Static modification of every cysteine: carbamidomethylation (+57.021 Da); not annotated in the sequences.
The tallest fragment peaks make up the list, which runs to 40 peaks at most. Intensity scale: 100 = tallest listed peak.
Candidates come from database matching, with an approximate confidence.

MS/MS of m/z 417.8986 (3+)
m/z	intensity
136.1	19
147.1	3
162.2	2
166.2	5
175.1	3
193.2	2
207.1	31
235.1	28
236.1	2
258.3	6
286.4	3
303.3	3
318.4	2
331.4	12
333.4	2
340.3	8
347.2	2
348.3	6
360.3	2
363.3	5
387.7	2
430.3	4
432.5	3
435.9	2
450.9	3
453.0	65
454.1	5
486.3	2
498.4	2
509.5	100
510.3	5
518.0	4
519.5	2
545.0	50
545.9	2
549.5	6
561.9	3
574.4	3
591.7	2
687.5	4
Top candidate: YALPVYVDRR
Match confidence: 95%
Modifications: none | Formula: C58H90N16O15 | Monoisotopic mass: 1250.6772 Da | Mass error: -2.5 ppm | Matched intensity: 77% | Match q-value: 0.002 | Termini: one end was not made by the enzyme | Residues whose order the peaks leave open: P4-D8
Assigned peaks:
136.1	19	Imm-Y
147.1	3	none
162.2	2	none
166.2	5	none
175.1	3	y1+
193.2	2	none
207.1	31	a2+
235.1	28	b2+
236.1	2	none
258.3	6	none
286.4	3	none
303.3	3	none
318.4	2	none
331.4	12	y2+
333.4	2	none
340.3	8	y8+++
347.2	2	none
348.3	6	b3+
360.3	2	none
363.3	5	none
387.7	2	none
430.3	4	none
432.5	3	none
435.9	2	none
450.9	3	none
453.0	65	y7++
454.1	5	none
486.3	2	none
498.4	2	none
509.5	100	y8++
510.3	5	none
518.0	4	none
519.5	2	none
545.0	50	y9++
545.9	2	none
549.5	6	none
561.9	3	none
574.4	3	none
591.7	2	none
687.5	4	none

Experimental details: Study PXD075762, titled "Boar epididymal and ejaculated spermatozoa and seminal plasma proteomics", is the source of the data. The sample analysed here came from Sus scrofa domesticus. Recorded for this sample: strain: Pietrain; material: epididymal spermatozoa; health: mature fertile; fraction: gel band 17; extract: SDS extraction, SDS-PAGE in-gel tryptic digest. Digestion: trypsin. These are CID spectra acquired on LTQ Orbitrap Velos. Fragment tolerance: 0.5 m/z.